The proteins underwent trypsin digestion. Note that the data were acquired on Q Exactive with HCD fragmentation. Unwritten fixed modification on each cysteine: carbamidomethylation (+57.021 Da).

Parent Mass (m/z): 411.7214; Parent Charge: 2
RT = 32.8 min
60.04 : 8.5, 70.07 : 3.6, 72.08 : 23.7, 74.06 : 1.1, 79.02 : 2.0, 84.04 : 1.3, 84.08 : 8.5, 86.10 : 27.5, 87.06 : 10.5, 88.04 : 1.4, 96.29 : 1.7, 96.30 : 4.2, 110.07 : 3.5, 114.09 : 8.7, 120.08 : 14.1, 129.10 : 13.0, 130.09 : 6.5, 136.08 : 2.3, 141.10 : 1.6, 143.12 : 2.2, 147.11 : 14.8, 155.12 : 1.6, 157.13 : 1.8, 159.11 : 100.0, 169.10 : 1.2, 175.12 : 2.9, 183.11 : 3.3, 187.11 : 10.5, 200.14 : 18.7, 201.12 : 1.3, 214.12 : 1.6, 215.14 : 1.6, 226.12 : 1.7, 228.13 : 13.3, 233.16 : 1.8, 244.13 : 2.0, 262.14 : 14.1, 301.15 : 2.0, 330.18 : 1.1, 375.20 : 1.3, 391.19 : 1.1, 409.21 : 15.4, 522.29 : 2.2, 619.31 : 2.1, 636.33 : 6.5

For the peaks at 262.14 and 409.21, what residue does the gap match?
With a residue mass of 147.07, phenylalanine (F) matches the gap of 147.07.

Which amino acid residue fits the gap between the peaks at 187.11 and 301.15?
It works out to 114.04, which fits asparagine (N) (residue mass 114.04).

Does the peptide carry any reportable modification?
No, none to report.

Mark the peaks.
147.11 (y1+ +K), 262.14 (y2+ +D), 409.21 (y3+ +F), 522.29 (y4+ +I), 636.33 (y5+ +N), 187.11 (b2+ +SV), 301.15 (b3+ +N), 129.10 (y1-H2O+), 130.09 (y1-NH3+), 244.13 (y2-H2O+), 391.19 (y3-H2O+), 619.31 (y5-NH3+), 169.10 (b2-H2O+), 60.04 (a1+), 159.11 (a2+), 200.14 (int(NI-CO)), 214.12 (int(VN)), 228.13 (int(NI)), 375.20 (int(NIF)), 72.08 (imm V), 84.08 (imm K-NH3), 86.10 (imm L/I), 87.06 (imm N), 88.04 (imm D), 120.08 (imm F)

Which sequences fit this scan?
* SVNIFDK [99%]

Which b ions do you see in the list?
b2 and b3.

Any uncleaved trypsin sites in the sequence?
No missed cleavages.

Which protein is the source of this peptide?
Glutamine--fructose-6-phosphate aminotransferase [isomerizing] (glmS, Q8XEG2), residues 219 to 225.

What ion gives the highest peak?
m/z 159.11, ion a2+, the first 2 residues (SV), charge 1+, minus CO.